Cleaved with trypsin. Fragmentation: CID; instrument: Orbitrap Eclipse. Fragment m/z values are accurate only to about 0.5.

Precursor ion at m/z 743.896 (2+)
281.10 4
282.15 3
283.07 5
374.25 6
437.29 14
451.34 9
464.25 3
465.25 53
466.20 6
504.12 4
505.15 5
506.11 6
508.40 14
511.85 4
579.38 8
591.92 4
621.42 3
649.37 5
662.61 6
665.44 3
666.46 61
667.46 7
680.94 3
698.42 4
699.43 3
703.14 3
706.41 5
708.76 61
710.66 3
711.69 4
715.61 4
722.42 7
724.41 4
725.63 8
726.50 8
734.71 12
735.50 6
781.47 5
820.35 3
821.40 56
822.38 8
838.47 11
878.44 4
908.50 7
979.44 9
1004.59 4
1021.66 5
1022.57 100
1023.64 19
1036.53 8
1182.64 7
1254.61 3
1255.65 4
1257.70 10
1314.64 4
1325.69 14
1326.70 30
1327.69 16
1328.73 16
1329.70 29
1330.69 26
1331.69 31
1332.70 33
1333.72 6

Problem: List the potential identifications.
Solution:
* [+304.2071]-C[+57.0215]PSGDSAGK[+304.2071], probability 0.99

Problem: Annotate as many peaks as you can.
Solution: 437.29 is a1, 451.34 is y1, 465.25 is b1, 466.20 is b1 isotope, 508.40 is y2, 511.85 is y8++, 579.38 is y3, 621.42 is a3, 666.46 is y4, 667.46 is y4 isotope, 706.41 is b4, 734.71 is p-H2O++, 781.47 is y5, 821.40 is b5, 822.38 is b5 isotope, 838.47 is y6, 979.44 is b7, 1004.59 is y8-H2O, 1022.57 is y8, 1023.64 is y8 isotope, 1036.53 is b8

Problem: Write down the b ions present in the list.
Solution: b1, b4, b5, b7 and b8.

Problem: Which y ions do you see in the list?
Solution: y1, y2, y3, y4, y5, y6 and y8.